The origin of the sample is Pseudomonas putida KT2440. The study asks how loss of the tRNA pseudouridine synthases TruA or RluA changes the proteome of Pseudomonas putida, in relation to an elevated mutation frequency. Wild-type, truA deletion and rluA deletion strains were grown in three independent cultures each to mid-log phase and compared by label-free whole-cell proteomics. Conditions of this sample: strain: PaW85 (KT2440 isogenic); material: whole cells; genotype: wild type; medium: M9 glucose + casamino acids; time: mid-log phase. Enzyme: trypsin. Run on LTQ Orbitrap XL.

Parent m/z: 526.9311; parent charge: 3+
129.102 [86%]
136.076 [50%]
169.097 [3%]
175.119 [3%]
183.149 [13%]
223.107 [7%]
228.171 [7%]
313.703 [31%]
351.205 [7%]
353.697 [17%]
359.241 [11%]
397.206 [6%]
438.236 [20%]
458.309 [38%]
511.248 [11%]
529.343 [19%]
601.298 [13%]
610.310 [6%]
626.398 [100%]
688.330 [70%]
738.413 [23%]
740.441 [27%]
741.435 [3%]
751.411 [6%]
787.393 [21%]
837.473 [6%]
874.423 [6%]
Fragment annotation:
351.21  y3
438.24  y4
601.30  y5
688.33  y6
787.39  y7
874.42  y8
129.10  y1-H2O
136.08  imm. Y
Putative IDs:
1) AKVENYSVSYSGFK [90%]
PTMs: none; Molecular formula: C72H107N17O23; Monoisotopic mass: 1577.7726 Da; Matched intensity: 45%; Order not shown by the fragments: A1-Y6, G12-K14
Probable co-eluting peptide: KVPIGENVNPAVIAR, 3+, precursor 526.31. Ions: y1 175.12, b2 228.17, y3 359.24, y4 458.31, y5 529.34, y6 626.40, b7 738.41, y7 740.44